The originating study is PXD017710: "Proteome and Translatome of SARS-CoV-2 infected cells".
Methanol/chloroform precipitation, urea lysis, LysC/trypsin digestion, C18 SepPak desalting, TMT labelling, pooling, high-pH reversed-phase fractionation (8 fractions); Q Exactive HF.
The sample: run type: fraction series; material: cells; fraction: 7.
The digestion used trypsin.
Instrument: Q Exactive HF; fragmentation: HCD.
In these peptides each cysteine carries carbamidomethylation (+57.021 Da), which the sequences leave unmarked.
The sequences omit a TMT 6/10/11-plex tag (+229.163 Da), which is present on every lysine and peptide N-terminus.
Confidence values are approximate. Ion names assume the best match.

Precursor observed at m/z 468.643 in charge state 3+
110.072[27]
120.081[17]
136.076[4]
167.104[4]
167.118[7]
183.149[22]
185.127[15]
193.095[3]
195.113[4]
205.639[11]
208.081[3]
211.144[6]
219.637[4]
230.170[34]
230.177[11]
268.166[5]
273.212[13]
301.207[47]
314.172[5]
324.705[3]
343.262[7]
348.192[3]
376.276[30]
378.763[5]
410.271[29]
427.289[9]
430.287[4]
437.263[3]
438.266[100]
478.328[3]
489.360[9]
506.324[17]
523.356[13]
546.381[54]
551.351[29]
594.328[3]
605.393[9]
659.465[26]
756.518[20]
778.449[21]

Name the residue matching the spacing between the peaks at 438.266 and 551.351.
The match is leucine or isoleucine (L/I): gap 113.085, residue mass 113.084.

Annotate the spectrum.
y1 +K = 376.276 | y2 +L = 489.360 | y3 +G = 546.381 | y4 +L = 659.465 | y5 +P = 756.518 | y5++ = 378.763 | y6++ +P = 427.289 | b1 +A = 301.207 | b2 +H = 438.266 | b2++ = 219.637 | b3 +I = 551.351 | b4++ +P = 324.705 | a1 = 273.212 | a2 = 410.271 | a3 = 523.356 | PP-CO internal = 167.118 | IP-CO internal = 183.149 | PP internal = 195.113 | IP internal = 211.144 | PLG internal = 268.166 | imm H = 110.072 | tag ion = 230.170

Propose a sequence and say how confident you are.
{"AHIPPLGLK": 0.99}